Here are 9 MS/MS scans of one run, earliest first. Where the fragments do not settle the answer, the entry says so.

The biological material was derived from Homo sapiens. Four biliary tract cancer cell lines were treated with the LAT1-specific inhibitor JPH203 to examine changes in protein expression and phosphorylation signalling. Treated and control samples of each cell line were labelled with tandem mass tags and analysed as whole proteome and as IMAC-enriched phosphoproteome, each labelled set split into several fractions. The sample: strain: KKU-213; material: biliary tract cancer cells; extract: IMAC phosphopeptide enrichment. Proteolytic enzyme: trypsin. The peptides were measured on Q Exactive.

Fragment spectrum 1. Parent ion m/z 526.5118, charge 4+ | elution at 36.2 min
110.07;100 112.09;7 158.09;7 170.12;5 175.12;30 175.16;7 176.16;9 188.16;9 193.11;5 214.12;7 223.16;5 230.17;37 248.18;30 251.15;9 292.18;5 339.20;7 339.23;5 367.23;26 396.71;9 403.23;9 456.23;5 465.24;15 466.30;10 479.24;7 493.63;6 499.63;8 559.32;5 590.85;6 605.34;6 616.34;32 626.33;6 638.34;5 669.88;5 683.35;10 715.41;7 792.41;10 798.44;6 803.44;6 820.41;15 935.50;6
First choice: [TMT6plex]-HVC[Carbamidomethyl]GHHLHT[Phospho]VGGVVER, near certain
Modifications: a TMT 6/10/11-plex tag on the N-terminus, carbamidomethylation on C3 and phosphorylation on T9
Matched intensity: 71%
Bond coverage: 11 of 15
Explained peaks:
m/z 110.07: immonium H
m/z 112.09: immonium R-NH3
m/z 158.09: y1-NH3
m/z 175.12: y1
m/z 214.12: int. VGG
m/z 223.16: int. HL-CO
m/z 230.17: tag ion
m/z 251.15: int. HL
m/z 339.23: a1
m/z 367.23: b1
m/z 403.23: y3
m/z 466.30: b2
m/z 479.24: b6^2+
m/z 559.32: y5
m/z 616.34: y6
m/z 626.33: b3
m/z 683.35: b4
m/z 715.41: y7
m/z 792.41: a5
m/z 798.44: y8-H3PO4
m/z 820.41: b5
m/z 935.50: y9-H3PO4

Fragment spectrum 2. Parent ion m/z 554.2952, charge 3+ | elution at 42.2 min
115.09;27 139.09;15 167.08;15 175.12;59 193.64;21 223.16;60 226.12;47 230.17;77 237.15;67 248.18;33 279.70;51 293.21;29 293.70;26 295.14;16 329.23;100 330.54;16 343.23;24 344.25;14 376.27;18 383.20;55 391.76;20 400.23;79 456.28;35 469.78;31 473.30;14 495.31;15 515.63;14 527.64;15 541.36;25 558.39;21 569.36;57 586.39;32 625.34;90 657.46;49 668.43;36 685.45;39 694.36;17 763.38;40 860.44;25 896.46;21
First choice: [TMT6plex]-RSIVPSS[Phospho]PQPQR, very likely
Modifications: a TMT 6/10/11-plex tag on the N-terminus and phosphorylation on S7
Matched intensity: 62%
Bond coverage: 8 of 11
Explained peaks:
m/z 175.12: y1
m/z 193.64: b1^2+
m/z 226.12: int. PQ
m/z 230.17: tag ion
m/z 237.15: b2^2+
m/z 293.70: b3^2+
m/z 343.23: b4^2+
m/z 383.20: y3-NH3
m/z 391.76: b5^2+
m/z 400.23: y3
m/z 456.28: b2-NH3
m/z 469.78: b7-H3PO4^2+
m/z 473.30: b2
m/z 558.39: a3
m/z 569.36: b3-NH3
m/z 586.39: b3
m/z 625.34: y5
m/z 657.46: a4
m/z 668.43: b4-NH3
m/z 685.45: b4
m/z 694.36: y6-H3PO4

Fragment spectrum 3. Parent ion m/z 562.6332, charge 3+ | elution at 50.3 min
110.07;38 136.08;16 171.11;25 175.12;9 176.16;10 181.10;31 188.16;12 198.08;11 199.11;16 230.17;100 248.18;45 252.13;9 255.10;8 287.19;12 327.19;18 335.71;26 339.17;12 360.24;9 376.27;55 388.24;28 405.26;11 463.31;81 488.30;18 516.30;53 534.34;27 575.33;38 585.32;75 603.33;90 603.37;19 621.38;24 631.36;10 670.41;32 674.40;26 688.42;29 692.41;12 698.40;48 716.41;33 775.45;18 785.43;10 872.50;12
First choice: [TMT6plex]-GTQSLPT[Phospho]ASASK[TMT6plex], very likely / [TMT6plex]-GTQSLPTAS[Phospho]ASK[TMT6plex], long shot
The fragments leave the site open.
Modifications: a TMT 6/10/11-plex tag on the N-terminus, phosphorylation on T7 and a TMT 6/10/11-plex tag on K12
Matched intensity: 70%
Bond coverage: 10 of 11
Explained peaks, assuming the first:
m/z 230.17: tag ion
m/z 287.19: b1
m/z 360.24: a2
m/z 376.27: y1
m/z 388.24: b2
m/z 463.31: y2
m/z 488.30: a3
m/z 516.30: b3
m/z 534.34: y3
m/z 575.33: a4
m/z 585.32: b4-H2O
m/z 603.33: b4
m/z 603.37: y4-H2O
m/z 621.38: y4
m/z 674.40: y5-H2O
m/z 688.42: a5
m/z 692.41: y5
m/z 698.40: b5-H2O
m/z 716.41: b5
m/z 775.45: y6-H3PO4
m/z 872.50: y7-H3PO4

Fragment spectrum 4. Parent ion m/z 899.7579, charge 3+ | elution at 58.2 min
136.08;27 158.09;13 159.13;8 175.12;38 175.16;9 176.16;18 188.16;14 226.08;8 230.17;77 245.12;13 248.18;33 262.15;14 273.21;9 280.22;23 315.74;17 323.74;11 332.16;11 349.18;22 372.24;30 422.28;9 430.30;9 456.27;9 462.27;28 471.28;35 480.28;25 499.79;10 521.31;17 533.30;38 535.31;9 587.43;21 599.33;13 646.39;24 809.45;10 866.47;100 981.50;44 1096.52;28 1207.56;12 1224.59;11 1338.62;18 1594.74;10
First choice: [TMT6plex]-K[TMT6plex]SS[Phospho]M[Oxidation]DGAQNQDDGYLALSSR, likely / [TMT6plex]-K[TMT6plex]S[Phospho]SM[Oxidation]DGAQNQDDGYLALSSR, long shot
The fragments leave the site open.
Explained peaks, assuming the first:
m/z 136.08: immonium Y
m/z 158.09: y1-NH3
m/z 175.12: y1
m/z 230.17: tag ion
m/z 245.12: y2-NH3
m/z 262.15: y2
m/z 332.16: y3-NH3
m/z 349.18: y3
m/z 372.24: b3-H3PO4^2+
m/z 462.27: y4
m/z 533.30: y5
m/z 587.43: b1
m/z 646.39: y6
m/z 809.45: y7
m/z 866.47: y8
m/z 981.50: y9
m/z 1096.52: y10
m/z 1207.56: y11-NH3
m/z 1224.59: y11
m/z 1338.62: y12
m/z 1594.74: y15

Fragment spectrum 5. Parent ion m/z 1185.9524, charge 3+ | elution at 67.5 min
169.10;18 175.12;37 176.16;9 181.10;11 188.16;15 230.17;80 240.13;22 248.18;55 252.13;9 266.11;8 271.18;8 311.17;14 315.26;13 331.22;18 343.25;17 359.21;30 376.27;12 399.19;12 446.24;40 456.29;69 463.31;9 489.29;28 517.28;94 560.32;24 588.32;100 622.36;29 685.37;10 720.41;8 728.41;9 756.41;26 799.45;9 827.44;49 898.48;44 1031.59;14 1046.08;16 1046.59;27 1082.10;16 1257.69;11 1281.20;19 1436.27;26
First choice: [TMT6plex]-ESAAPAAAPTAEAPPPSVVTRPEPQALPS[Phospho]PAIR, very likely
Modifications: a TMT 6/10/11-plex tag on the N-terminus and phosphorylation on S29
Matched intensity: 79%
Bond coverage: 10 of 32
Explained peaks:
m/z 169.10: int. AP
m/z 175.12: y1
m/z 230.17: tag ion
m/z 240.13: int. AAP
m/z 271.18: y2-NH3
m/z 311.17: int. AAPA
m/z 331.22: a1
m/z 359.21: b1
m/z 399.19: int. PTAE
m/z 446.24: b2
m/z 456.29: y4
m/z 489.29: a3
m/z 517.28: b3
m/z 560.32: a4
m/z 588.32: b4
m/z 622.36: y6-H3PO4
m/z 685.37: b5
m/z 728.41: a6
m/z 756.41: b6
m/z 799.45: a7
m/z 827.44: b7
m/z 898.48: b8
m/z 1031.59: y10-H3PO4
m/z 1046.08: y20-H3PO4^2+
m/z 1046.59: y20-H3PO4^2+ isotope
m/z 1257.69: y12-H3PO4

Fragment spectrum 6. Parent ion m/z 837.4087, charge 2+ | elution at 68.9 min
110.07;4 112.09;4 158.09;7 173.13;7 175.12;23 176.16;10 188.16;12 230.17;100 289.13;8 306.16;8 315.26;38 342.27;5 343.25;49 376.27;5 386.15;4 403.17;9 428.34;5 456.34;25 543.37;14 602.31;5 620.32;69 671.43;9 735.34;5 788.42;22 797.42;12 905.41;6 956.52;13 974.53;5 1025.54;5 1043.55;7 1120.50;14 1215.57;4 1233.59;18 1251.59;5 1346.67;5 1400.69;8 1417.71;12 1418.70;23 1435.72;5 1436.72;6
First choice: [TMT6plex]-ILSQS[Phospho]TDSLNMR, toss-up / [TMT6plex]-ILSQST[Phospho]DSLNMR, toss-up
The fragments leave the site open.
Explained peaks, assuming the first:
m/z 112.09: immonium R-NH3
m/z 158.09: y1-NH3
m/z 175.12: y1
m/z 230.17: tag ion
m/z 289.13: y2-NH3
m/z 306.16: y2
m/z 315.26: a1
m/z 343.25: b1
m/z 403.17: y3-NH3
m/z 428.34: a2
m/z 456.34: b2
m/z 543.37: b3
m/z 602.31: y5-H2O
m/z 620.32: y5
m/z 671.43: b4
m/z 735.34: y6
m/z 788.42: parent-H3PO4^2+
m/z 905.41: y8-H3PO4
m/z 956.52: b7-H3PO4
m/z 1043.55: b8-H3PO4
m/z 1120.50: y10-H3PO4
m/z 1233.59: y11-H3PO4

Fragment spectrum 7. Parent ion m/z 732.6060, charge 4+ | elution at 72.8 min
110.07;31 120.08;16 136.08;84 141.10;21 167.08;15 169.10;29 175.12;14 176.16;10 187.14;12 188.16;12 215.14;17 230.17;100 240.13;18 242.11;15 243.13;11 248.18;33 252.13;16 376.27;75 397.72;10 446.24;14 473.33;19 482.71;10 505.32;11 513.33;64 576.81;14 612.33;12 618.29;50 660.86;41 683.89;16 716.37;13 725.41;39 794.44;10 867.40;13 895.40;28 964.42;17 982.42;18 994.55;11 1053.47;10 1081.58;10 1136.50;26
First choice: [TMT6plex]-SEGDNYSATLLEPAASSLS[Phospho]PDHK[TMT6plex], near certain
Modifications: a TMT 6/10/11-plex tag on the N-terminus, phosphorylation on S19 and a TMT 6/10/11-plex tag on K23
Matched intensity: 80%
Bond coverage: 8 of 22
Explained peaks:
m/z 110.07: immonium H
m/z 136.08: immonium Y
m/z 141.10: int. PA-CO
m/z 169.10: int. PA
m/z 187.14: int. TL-CO
m/z 215.14: int. TL
m/z 230.17: tag ion
m/z 240.13: int. PAA
m/z 243.13: int. LE
m/z 376.27: y1
m/z 397.72: y5-H3PO4^2+
m/z 446.24: b2
m/z 513.33: y2
m/z 576.81: y9-H3PO4^2+
m/z 612.33: y10-H3PO4^2+
m/z 618.29: b4
m/z 660.86: y11-H3PO4^2+
m/z 725.41: y4
m/z 794.44: y5-H3PO4
m/z 867.40: a6
m/z 895.40: b6
m/z 964.42: b7-H2O
m/z 982.42: b7
m/z 994.55: y7-H3PO4
m/z 1053.47: b8
m/z 1081.58: y8-H3PO4
m/z 1136.50: b9-H2O

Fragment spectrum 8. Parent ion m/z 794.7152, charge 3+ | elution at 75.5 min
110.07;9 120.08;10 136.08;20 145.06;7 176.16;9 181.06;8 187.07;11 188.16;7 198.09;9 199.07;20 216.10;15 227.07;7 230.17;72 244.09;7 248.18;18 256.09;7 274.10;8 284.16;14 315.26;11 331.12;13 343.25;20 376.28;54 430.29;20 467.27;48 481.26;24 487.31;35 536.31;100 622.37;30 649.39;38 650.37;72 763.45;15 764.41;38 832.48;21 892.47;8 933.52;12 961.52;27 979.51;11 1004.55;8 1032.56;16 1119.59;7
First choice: [TMT6plex]-ISGYIS[Phospho]EASGESQDIC[Carbamidomethyl]K[TMT6plex], near certain
Modifications: a TMT 6/10/11-plex tag on the N-terminus, phosphorylation on S6, carbamidomethylation on C16 and a TMT 6/10/11-plex tag on K17
Matched intensity: 78%
Bond coverage: 11 of 16
Explained peaks:
m/z 136.08: immonium Y
m/z 145.06: int. SG
m/z 187.07: int. GE
m/z 198.09: int. SQ-H2O
m/z 216.10: int. SQ
m/z 230.17: tag ion
m/z 244.09: int. QD
m/z 256.09: int. SGE-H2O
m/z 274.10: int. SGE
m/z 315.26: a1
m/z 331.12: int. SQD
m/z 343.25: b1
m/z 376.28: y1
m/z 430.29: b2
m/z 487.31: b3
m/z 536.31: y2
m/z 622.37: a4
m/z 649.39: y3
m/z 650.37: b4
m/z 763.45: b5
m/z 764.41: y4
m/z 832.48: b6-H3PO4
m/z 892.47: y5
m/z 961.52: b7-H3PO4
m/z 979.51: y6
m/z 1032.56: b8-H3PO4
m/z 1119.59: b9-H3PO4

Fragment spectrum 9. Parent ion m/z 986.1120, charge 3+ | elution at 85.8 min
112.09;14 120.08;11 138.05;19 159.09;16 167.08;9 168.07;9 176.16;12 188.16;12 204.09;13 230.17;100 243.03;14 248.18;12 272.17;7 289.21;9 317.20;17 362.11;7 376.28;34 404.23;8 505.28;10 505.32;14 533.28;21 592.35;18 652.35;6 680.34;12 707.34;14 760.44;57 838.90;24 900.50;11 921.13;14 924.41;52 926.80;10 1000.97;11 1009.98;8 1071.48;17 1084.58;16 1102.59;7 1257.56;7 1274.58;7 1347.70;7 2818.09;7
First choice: [TMT6plex]-SSEFEDFWRPPS[Phospho]PSAS[Phospho]PASEK[TMT6plex], very likely
Modifications: a TMT 6/10/11-plex tag on the N-terminus, phosphorylation on S12, phosphorylation on S16 and a TMT 6/10/11-plex tag on K21
Matched intensity: 74%
Bond coverage: 12 of 20
Explained peaks:
m/z 112.09: immonium R-NH3
m/z 120.08: immonium F
m/z 159.09: immonium W
m/z 230.17: tag ion
m/z 289.21: a1
m/z 317.20: b1
m/z 362.11: int. PPS[Phospho]
m/z 376.28: y1
m/z 404.23: b2
m/z 505.28: a3
m/z 505.32: y2
m/z 533.28: b3
m/z 592.35: y3
m/z 652.35: a4
m/z 680.34: b4
m/z 707.34: b9^2+
m/z 760.44: y5
m/z 838.90: b12-H3PO4^2+
m/z 900.50: y7-H3PO4
m/z 924.41: b6
m/z 1071.48: b7
m/z 1084.58: y9-H3PO4
m/z 1257.56: b8